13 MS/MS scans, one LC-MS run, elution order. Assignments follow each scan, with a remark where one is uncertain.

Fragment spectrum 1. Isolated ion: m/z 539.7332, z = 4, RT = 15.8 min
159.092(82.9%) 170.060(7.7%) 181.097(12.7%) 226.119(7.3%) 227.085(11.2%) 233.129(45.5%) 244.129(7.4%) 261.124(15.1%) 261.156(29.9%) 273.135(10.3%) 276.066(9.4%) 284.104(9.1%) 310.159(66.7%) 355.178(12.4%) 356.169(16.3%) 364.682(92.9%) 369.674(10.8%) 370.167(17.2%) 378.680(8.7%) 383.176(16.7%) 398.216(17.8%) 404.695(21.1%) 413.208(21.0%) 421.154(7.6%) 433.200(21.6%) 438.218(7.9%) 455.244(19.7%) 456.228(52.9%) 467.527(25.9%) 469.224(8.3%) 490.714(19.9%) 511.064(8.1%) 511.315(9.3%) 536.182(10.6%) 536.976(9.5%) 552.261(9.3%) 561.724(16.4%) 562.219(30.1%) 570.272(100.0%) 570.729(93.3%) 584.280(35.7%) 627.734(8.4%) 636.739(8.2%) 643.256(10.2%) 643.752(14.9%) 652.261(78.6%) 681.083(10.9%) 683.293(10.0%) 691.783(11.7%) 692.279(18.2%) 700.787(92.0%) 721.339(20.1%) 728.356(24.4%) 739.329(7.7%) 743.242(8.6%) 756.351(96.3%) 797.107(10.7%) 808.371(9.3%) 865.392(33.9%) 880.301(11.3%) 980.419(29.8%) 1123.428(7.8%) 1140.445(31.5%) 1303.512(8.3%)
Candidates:
#1 TK[+226.0776]NWPYC[+57.0215]DGSHGEHNK [90%]
Mods: biotinylation on K2 and carbamidomethylation on C7
Elemental formula: C92H130N28O29S2
Bond coverage: 12 of 15
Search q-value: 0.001
Organism: Drosophila melanogaster
Order not fixed by the main ion series: T1-K2, G12-E13, N15-K16
Ion assignments: 261.16 is y2 | 398.22 is y3 | 584.28 is y5 | 721.34 is y6 | 808.37 is y7 | 865.39 is y8 | 433.20 is y8++ | 980.42 is y9 | 490.71 is y9++ | 1140.45 is y10 | 570.73 is y10++ | 1303.51 is y11 | 652.26 is y11++ | 700.79 is y12++ | 467.53 is y12+++ | 456.23 is b2 | 570.27 is b3 | 756.35 is b4 | 378.68 is b4++ | 244.13 is y2-NH3 | 1123.43 is y10-NH3 | 561.72 is y10-H2O++ | 562.22 is y10-NH3++ | 643.26 is y11-H2O++ | 643.75 is y11-NH3++ | 691.78 is y12-H2O++ | 692.28 is y12-NH3++ | 438.22 is b2-H2O | 552.26 is b3-H2O | 739.33 is b4-NH3 | 369.67 is b4-H2O++ | 370.17 is b4-NH3++ | 728.36 is a4 | 233.13 is internal PY-CO | 261.12 is internal PY | 276.07 is internal C[+57.0215]D | 421.15 is internal PYC[+57.0215] | 469.22 is internal K[+226.0776]N | 536.18 is internal PYC[+57.0215]D | 159.09 is Imm-W

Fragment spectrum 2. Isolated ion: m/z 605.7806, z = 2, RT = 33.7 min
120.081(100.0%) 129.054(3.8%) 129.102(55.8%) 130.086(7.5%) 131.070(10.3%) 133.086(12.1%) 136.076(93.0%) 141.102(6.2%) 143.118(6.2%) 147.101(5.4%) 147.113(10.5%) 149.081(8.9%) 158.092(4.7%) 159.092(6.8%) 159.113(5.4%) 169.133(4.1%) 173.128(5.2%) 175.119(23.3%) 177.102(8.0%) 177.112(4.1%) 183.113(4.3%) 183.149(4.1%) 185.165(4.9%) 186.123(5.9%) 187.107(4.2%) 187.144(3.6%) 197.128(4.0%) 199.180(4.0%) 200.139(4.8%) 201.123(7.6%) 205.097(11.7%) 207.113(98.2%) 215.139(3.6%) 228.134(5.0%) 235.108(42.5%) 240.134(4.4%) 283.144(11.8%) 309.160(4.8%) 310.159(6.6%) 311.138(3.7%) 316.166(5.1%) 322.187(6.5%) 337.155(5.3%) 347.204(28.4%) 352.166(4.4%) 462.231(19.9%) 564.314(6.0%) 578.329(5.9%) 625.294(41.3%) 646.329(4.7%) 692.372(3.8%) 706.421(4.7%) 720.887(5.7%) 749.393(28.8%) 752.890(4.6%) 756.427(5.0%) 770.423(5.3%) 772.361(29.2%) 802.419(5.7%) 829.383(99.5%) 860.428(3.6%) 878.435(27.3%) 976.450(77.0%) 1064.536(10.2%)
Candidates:
#1 AYFGFYDTAR [99%]
Mods: none
Elemental formula: C58H75N13O16
Bond coverage: 7 of 9
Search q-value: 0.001
Organism: Drosophila melanogaster
Cleavage: one end was not made by the enzyme
Order not fixed by the main ion series: A1-Y2, T8-A9
Ion assignments: 175.12 is y1 | 347.20 is y3 | 462.23 is y4 | 625.29 is y5 | 772.36 is y6 | 829.38 is y7 | 976.45 is y8 | 235.11 is b2 | 158.09 is y1-NH3 | 207.11 is a2 | 177.10 is internal FG-CO | 205.10 is internal FG | 283.14 is internal YF-CO | 311.14 is internal YF | 352.17 is internal FGF | 120.08 is Imm-F | 136.08 is Imm-Y

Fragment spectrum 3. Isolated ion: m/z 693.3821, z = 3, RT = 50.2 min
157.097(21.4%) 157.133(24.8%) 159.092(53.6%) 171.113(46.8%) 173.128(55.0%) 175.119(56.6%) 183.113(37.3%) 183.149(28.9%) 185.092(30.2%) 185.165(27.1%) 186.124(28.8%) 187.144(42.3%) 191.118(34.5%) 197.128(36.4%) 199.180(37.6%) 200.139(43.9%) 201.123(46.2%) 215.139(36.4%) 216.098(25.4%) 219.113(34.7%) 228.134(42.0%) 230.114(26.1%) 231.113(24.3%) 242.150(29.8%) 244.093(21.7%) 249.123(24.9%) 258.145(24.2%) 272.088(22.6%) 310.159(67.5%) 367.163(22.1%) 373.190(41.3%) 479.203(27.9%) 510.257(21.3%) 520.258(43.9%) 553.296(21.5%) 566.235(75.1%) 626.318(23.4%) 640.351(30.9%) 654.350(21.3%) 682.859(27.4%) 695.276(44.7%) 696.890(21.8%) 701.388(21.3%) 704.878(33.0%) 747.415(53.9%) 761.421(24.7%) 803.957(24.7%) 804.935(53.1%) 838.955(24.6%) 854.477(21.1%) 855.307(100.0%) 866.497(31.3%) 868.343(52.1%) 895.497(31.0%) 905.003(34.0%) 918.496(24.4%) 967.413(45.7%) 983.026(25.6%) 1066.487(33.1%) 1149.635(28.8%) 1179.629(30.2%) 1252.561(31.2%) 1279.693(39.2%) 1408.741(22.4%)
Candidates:
#1 LGANLSLTQTMEIIRTTSK isolated at M+1 [90%]
Mods: none
Elemental formula: C88H157N25O30S
Bond coverage: 7 of 18
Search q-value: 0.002
Order not fixed by the main ion series: L1-G2, N4-L5, T10-K19
Ion assignments: 1179.63 is y10 | 654.35 is y11++ | 1408.74 is y12 | 704.88 is y12++ | 761.42 is y13++ | 804.94 is y14++ | 918.50 is y16++ | 171.11 is b2 | 242.15 is b3 | 159.09 is y3-H2O++

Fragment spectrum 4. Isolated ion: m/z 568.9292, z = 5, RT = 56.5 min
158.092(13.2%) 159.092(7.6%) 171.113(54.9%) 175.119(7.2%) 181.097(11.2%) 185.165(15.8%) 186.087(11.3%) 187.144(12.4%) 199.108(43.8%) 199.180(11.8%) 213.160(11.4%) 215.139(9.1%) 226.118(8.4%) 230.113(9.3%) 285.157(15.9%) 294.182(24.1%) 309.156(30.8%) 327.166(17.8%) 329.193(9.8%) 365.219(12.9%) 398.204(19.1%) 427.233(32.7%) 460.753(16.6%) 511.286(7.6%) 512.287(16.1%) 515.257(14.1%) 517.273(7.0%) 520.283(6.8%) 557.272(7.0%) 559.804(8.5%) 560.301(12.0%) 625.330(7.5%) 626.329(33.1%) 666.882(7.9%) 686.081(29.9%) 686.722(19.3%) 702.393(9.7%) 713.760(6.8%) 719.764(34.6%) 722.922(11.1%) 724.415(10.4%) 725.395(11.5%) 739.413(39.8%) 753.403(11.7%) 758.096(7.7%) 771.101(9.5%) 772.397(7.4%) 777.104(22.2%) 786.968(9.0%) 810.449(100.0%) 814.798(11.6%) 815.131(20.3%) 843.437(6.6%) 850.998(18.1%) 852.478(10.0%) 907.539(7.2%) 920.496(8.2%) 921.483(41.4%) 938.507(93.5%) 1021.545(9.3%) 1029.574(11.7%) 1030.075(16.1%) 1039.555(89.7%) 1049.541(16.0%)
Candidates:
#1 NAVILGTIDEIQKLHIRTVPLGEGPR isolated at M+1 [99%]
Mods: none
Elemental formula: C126H215N37O37
Bond coverage: 15 of 25
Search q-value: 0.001
Organism: Drosophila melanogaster
Order not fixed by the main ion series: N1-A2, D9-E10, L14-V19, P20-L21, G22-E23, G24-P25
Ion assignments: 175.12 is y1 | 329.19 is y3 | 515.26 is y5 | 725.40 is y7 | 722.92 is y13++ | 786.97 is y14++ | 851.00 is y15++ | 907.54 is y16++ | 1029.57 is y18++ | 686.72 is y18+++ | 724.42 is y19+++ | 758.10 is y20+++ | 777.10 is y21+++ | 814.80 is y22+++ | 186.09 is b2 | 285.16 is b3 | 158.09 is a2 | 815.13 is y22+++ isotope | 1030.08 is y18++ isotope

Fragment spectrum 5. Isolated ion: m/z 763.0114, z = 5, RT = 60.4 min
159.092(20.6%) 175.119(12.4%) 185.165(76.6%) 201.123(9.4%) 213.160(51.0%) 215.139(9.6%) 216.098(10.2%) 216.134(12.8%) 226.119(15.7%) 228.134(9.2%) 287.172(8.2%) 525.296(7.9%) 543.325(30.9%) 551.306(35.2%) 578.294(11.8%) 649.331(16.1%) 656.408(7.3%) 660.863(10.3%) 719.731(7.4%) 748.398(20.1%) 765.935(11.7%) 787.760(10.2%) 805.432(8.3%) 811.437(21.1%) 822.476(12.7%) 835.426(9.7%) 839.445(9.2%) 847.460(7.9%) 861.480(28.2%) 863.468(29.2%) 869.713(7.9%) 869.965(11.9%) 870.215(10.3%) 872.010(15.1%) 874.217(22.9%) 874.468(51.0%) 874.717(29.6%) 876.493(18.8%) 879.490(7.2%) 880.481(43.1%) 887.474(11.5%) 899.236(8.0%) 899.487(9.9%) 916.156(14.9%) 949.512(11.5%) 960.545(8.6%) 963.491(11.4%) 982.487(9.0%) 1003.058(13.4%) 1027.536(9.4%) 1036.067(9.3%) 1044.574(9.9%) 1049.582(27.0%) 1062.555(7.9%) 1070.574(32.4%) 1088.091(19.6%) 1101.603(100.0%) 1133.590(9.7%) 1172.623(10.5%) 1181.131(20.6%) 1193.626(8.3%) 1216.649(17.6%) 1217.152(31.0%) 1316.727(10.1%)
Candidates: not identified

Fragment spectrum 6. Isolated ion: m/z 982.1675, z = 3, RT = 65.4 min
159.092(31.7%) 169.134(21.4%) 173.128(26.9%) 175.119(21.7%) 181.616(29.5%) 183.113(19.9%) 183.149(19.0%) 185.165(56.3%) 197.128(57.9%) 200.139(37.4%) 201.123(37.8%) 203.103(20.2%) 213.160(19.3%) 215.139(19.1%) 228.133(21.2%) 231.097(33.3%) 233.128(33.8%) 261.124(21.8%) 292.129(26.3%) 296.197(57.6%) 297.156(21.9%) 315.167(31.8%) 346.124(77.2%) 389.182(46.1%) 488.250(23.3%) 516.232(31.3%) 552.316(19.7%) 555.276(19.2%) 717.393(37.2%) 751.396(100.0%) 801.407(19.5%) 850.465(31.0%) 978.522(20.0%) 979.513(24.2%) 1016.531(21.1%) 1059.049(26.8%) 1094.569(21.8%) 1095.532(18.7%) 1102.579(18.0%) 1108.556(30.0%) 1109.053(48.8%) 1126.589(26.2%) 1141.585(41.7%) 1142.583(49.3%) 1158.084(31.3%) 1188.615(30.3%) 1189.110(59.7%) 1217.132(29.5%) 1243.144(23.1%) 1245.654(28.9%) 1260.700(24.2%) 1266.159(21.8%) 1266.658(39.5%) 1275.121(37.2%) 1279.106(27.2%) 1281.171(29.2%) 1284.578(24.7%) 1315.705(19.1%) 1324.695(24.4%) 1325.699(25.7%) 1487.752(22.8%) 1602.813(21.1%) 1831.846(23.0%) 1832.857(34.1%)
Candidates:
#1 TEDIGIVTAEEALNYGFSGVM[+15.9949]LRGSGIK isolated at M+1 [90%]
Mods: oxidation on M21
Elemental formula: C128H207N33O44S
Bond coverage: 9 of 27
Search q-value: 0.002
Organism: Drosophila melanogaster
Order not fixed by the main ion series: T1-E2, T8-L13, G16-K28
Ion assignments: 1324.70 is y13 | 1487.75 is y14 | 801.41 is y15++ | 1108.56 is y21++ | 1158.08 is y22++ | 1243.14 is y24++ | 231.10 is b2 | 346.12 is b3 | 516.23 is b5 | 1260.70 is y13-CH4SO | 203.10 is a2 | 1109.05 is y21++ isotope | 1325.70 is y13 isotope

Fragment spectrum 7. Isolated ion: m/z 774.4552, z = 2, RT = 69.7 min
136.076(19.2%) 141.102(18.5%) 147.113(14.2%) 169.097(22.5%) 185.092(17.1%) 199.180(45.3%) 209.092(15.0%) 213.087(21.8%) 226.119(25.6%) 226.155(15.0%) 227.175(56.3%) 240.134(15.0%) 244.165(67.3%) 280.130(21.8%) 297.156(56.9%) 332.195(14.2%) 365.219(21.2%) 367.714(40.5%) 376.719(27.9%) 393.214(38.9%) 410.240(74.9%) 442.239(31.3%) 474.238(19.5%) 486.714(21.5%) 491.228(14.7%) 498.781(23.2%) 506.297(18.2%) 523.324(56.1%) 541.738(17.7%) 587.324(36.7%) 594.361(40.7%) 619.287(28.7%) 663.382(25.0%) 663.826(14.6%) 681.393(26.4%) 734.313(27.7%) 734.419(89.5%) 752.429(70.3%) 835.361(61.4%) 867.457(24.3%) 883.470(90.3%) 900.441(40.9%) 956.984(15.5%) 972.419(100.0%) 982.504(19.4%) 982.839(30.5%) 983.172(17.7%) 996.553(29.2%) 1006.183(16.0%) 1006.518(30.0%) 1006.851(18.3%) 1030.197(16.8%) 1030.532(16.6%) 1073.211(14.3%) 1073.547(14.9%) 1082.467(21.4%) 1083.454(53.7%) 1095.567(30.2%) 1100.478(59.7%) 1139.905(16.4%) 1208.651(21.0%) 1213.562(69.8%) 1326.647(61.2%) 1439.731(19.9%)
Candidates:
#1 LIIIDLGSTLTNFK [75%]
Ion assignments: 147.11 is y1 | 867.46 is y8 | 1095.57 is y10 | 1208.65 is y11 | 227.18 is b2 | 199.18 is a2

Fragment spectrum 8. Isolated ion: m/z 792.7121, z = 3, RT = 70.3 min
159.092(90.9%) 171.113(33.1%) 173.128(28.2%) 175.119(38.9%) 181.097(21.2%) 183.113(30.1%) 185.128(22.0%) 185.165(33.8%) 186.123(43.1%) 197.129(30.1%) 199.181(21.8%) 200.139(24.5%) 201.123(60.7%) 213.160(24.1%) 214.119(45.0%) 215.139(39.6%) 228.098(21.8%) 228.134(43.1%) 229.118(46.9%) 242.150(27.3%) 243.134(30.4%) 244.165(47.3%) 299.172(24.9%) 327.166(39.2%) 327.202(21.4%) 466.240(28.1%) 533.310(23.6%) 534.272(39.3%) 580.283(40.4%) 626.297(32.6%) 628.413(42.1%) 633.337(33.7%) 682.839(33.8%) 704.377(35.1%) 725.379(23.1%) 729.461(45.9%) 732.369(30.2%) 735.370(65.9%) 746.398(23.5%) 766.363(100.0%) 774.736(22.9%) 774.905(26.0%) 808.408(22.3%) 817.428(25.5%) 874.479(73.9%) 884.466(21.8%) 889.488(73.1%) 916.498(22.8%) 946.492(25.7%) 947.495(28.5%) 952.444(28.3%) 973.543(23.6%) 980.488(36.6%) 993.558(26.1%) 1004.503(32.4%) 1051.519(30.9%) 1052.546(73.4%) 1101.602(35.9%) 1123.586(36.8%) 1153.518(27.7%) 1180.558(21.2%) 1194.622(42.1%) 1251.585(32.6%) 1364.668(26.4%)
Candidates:
#1 IDFPRPMFFANSWWNYQR isolated at M+1 [90%]
Mods: none
Elemental formula: C114H151N29O26S
Bond coverage: 8 of 17
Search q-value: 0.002
Order not fixed by the main ion series: I1-D2, F3-F8, F9-A10, N11-S12, Y16-Q17
Ion assignments: 175.12 is y1 | 466.24 is y3 | 580.28 is y4 | 766.36 is y5 | 952.44 is y6 | 1153.52 is y8 | 229.12 is b2 | 1004.50 is b8 | 201.12 is a2 | 159.09 is Imm-W

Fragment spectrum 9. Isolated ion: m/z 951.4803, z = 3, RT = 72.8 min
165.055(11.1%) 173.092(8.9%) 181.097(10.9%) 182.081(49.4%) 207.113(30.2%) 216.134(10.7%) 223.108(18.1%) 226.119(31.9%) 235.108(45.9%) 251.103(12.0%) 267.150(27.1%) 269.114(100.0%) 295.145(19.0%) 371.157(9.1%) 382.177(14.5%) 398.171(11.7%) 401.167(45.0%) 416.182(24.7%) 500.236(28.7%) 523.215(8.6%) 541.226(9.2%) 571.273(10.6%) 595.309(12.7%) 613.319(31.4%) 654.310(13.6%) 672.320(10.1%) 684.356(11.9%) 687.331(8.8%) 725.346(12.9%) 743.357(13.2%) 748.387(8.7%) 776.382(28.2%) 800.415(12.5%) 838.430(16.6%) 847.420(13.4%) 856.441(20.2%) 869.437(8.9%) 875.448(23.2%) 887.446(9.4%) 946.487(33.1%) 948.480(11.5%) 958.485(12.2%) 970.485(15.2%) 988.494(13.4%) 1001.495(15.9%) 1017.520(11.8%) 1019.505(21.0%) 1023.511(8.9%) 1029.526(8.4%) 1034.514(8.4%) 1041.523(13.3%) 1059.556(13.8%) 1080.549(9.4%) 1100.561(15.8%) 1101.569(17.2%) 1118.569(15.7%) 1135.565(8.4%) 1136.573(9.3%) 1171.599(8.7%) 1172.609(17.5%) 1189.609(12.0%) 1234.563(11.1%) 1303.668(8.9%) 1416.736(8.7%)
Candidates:
#1 ATAPTSDVLYVALTSKPDGTSTLFFSY [90%]
Mods: none
Elemental formula: C131H198N28O43
Bond coverage: 11 of 26
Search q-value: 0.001
Cleavage: one end was not made by the enzyme
Order not fixed by the main ion series: A1-T2, A3-V8, L13-T14, S15-K16, P17-F24
Ion assignments: 182.08 is y1 | 269.11 is y2 | 416.18 is y3 | 1234.56 is y11 | 725.35 is y13++ | 173.09 is b2 | 743.36 is b8 | 856.44 is b9 | 1019.51 is b10 | 1118.57 is b11 | 1189.61 is b12 | 251.10 is y2-H2O | 398.17 is y3-H2O | 226.12 is b3-H2O | 838.43 is b9-H2O | 1001.50 is b10-H2O | 1100.56 is b11-H2O | 1171.60 is b12-H2O | 1029.53 is b21-H2O++ | 216.13 is a3 | 371.16 is internal PDGT | 382.18 is internal FFS | 401.17 is internal PTSD | 500.24 is internal PTSDV | 613.32 is internal PTSDVL | 1101.57 is b11-H2O isotope

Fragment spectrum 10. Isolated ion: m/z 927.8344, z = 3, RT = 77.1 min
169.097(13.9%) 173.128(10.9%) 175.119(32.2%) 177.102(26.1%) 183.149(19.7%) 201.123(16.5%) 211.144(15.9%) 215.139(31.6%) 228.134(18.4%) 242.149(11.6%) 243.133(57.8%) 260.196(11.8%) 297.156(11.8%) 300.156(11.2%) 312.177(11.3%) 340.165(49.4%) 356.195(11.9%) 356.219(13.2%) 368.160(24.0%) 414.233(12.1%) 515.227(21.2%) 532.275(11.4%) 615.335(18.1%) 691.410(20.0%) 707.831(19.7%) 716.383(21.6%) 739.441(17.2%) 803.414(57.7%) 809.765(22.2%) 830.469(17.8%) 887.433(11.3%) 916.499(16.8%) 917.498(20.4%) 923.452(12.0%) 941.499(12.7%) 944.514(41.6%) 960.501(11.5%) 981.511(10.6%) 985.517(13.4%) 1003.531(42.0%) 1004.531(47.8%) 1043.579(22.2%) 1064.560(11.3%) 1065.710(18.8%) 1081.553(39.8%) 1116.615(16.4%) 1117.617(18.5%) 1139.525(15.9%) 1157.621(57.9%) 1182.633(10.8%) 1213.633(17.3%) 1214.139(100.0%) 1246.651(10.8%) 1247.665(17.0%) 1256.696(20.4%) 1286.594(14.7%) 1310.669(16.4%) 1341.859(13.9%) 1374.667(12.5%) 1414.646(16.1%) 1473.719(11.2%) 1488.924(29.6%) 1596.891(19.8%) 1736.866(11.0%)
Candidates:
#1 LELPPAQLLASTSDVELSLSTGFVHR isolated at M+1 [90%]
Mods: none
Elemental formula: C124H202N32O40
Bond coverage: 10 of 25
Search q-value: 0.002
Organism: Drosophila melanogaster
Order not fixed by the main ion series: L1-E2, P4-E16, G22-V24
Ion assignments: 175.12 is y1 | 312.18 is y2 | 615.34 is y5 | 716.38 is y6 | 803.41 is y7 | 916.50 is y8 | 1003.53 is y9 | 1116.62 is y10 | 243.13 is b2 | 356.22 is b3 | 985.52 is y9-H2O | 215.14 is a2 | 297.16 is internal PAQ | 917.50 is y8 isotope | 1004.53 is y9 isotope | 1117.62 is y10 isotope

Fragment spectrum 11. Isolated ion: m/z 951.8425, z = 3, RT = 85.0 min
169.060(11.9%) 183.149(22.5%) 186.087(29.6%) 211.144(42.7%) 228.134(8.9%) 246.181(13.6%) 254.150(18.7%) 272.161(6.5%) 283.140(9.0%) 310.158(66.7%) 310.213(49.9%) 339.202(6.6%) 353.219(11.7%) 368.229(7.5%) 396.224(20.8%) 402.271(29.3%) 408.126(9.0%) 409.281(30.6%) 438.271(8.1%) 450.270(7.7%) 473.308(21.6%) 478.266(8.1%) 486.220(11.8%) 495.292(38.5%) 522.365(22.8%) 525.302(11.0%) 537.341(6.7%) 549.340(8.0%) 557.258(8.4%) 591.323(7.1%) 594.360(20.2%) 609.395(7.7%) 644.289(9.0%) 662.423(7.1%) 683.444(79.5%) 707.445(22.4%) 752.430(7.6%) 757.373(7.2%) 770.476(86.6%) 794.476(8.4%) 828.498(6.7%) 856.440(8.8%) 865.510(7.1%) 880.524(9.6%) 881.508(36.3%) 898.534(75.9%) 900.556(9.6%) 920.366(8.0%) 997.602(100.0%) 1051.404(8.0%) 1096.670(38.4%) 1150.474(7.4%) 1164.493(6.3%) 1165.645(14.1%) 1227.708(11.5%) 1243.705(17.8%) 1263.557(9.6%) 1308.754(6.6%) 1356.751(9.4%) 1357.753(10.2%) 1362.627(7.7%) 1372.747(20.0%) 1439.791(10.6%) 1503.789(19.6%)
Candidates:
#1 GQPLVVLSAMK[+226.0776]MEM[+15.9949]VVQSPLAGVVK [80%]
#2 GQPLVVLSAMK[+226.0776]M[+15.9949]EMVVQSPLAGVVK [5%]
Ion assignments (first sequence): 246.18 is y2 | 402.27 is y4 | 473.31 is y5 | 683.44 is y7 | 770.48 is y8 | 898.53 is y9 | 997.60 is y10 | 1096.67 is y11 | 1243.71 is y12 | 1372.75 is y13 | 1503.79 is y14 | 186.09 is b2 | 283.14 is b3 | 396.22 is b4 | 495.29 is b5 | 594.36 is b6 | 707.45 is b7 | 794.48 is b8 | 865.51 is b9 | 880.52 is y9-H2O | 881.51 is y9-NH3 | 1308.75 is y13-CH4SO | 1439.79 is y14-CH4SO | 169.06 is b2-NH3 | 478.27 is b5-NH3 | 368.23 is a4 | 183.15 is internal PL-CO | 211.14 is internal PL | 228.13 is internal VQ | 254.15 is internal LSA-H2O | 272.16 is internal LSA | 310.21 is internal PLV | 339.20 is internal QPL | 408.13 is internal MEM[+15.9949] | 409.28 is internal PLVV | 438.27 is internal QPLV | 486.22 is internal MK[+226.0776] | 522.37 is internal PLVVL | 537.34 is internal PLAGVV | 557.26 is internal AMK[+226.0776] | 609.40 is internal PLVVLS | 644.29 is internal SAMK[+226.0776]

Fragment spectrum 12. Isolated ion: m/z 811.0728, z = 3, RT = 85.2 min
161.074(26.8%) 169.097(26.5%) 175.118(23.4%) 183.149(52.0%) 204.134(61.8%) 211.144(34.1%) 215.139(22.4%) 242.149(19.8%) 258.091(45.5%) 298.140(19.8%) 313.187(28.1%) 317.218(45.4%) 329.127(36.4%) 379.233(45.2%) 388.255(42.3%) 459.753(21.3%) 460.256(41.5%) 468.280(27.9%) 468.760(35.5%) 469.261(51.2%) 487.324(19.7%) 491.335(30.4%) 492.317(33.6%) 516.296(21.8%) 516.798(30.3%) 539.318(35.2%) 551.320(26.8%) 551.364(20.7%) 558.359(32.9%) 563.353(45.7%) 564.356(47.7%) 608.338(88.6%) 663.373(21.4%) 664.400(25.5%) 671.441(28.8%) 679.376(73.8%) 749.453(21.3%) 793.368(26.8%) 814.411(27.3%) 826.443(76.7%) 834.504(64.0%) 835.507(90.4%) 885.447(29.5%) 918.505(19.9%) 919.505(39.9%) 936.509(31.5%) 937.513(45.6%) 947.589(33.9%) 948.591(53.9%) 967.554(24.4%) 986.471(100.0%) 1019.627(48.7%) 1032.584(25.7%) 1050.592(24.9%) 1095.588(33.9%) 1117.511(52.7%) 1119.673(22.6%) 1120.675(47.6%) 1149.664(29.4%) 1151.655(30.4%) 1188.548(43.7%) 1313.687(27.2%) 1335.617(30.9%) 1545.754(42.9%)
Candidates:
#1 GMSAPLTGVAPIFAMC[+57.0215]FAGYALGK isolated at M+1 [99%]
Mods: carbamidomethylation on C16
Elemental formula: C111H172N26O29S3
Bond coverage: 13 of 23
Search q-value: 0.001
Organism: Drosophila melanogaster
Order not fixed by the main ion series: G1-V9, P11-I12, G23-K24
Ion assignments: 204.13 is y2 | 317.22 is y3 | 388.26 is y4 | 551.32 is y5 | 608.34 is y6 | 679.38 is y7 | 826.44 is y8 | 986.47 is y9 | 1117.51 is y10 | 1188.55 is y11 | 1335.62 is y12 | 1545.75 is y14 | 814.41 is b9 | 885.45 is b10 | 1095.59 is b12 | 1313.69 is b14 | 258.09 is b3-H2O | 329.13 is b4-H2O | 161.07 is a2 | 242.15 is internal ALG | 468.28 is internal PLTGV | 539.32 is internal PLTGVA

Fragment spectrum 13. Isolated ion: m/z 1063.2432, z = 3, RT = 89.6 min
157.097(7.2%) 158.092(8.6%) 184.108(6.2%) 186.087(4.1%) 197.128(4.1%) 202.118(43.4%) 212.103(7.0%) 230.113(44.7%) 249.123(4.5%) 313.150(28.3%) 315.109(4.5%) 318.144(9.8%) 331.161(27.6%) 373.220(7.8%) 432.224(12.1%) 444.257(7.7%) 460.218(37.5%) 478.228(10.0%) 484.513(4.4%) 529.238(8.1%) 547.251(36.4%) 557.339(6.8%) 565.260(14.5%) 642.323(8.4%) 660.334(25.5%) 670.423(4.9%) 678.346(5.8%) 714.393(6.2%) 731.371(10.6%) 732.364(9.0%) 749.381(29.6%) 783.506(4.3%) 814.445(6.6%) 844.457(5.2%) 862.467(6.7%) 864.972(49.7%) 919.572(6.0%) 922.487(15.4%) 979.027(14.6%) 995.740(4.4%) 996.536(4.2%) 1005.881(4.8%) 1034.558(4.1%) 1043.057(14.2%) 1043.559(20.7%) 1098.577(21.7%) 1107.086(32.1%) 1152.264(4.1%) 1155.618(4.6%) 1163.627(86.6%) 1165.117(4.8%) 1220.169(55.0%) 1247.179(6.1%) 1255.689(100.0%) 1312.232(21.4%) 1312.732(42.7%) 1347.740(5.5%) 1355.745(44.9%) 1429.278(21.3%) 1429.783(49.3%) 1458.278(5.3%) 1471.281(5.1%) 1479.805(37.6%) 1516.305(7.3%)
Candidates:
#1 [+57.0215]-TATFSIAILQQIDTSIREC[+57.0215]QALILAPTR [70%]
Ion assignments: 373.22 is y3 | 444.26 is y4 | 557.34 is y5 | 670.42 is y6 | 783.51 is y7 | 714.39 is y12++ | 814.45 is y14++ | 864.97 is y15++ | 922.49 is y16++ | 979.03 is y17++ | 1043.06 is y18++ | 1107.09 is y19++ | 1163.63 is y20++ | 1220.17 is y21++ | 1255.69 is y22++ | 1312.23 is y23++ | 1355.75 is y24++ | 1429.28 is y25++ | 1479.81 is y26++ | 230.11 is b2 | 331.16 is b3 | 478.23 is b4 | 565.26 is b5 | 678.35 is b6 | 749.38 is b7 | 862.47 is b8 | 158.09 is y1-NH3 | 1098.58 is y19-NH3++ | 1247.18 is y22-NH3++ | 1471.28 is y26-NH3++ | 212.10 is b2-H2O | 313.15 is b3-H2O | 460.22 is b4-H2O | 547.25 is b5-H2O | 660.33 is b6-H2O | 731.37 is b7-H2O | 844.46 is b8-H2O | 202.12 is a2 | 249.12 is internal TF | 1043.56 is y18++ isotope | 1312.73 is y23++ isotope | 1429.78 is y25++ isotope

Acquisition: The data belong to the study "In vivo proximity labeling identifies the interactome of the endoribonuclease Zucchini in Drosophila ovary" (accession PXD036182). The material is from Drosophila melanogaster. Ovaries lysed in SDS, acetone precipitated, urea denatured, reduced, alkylated, trypsin digested; biotinylated peptides enriched on streptavidin beads and eluted with acetonitrile/TFA; label-free LC-MS/MS on Orbitrap Eclipse. Sample conditions: material: ovary; genotype: transgenic Zucchini-TurboID; treatment: bait: Zucchini-TurboID; extract: streptavidin-enriched biotinylated peptides. Proteins were proteolysed with trypsin. Acquisition details: instrument Orbitrap Eclipse, fragmentation HCD.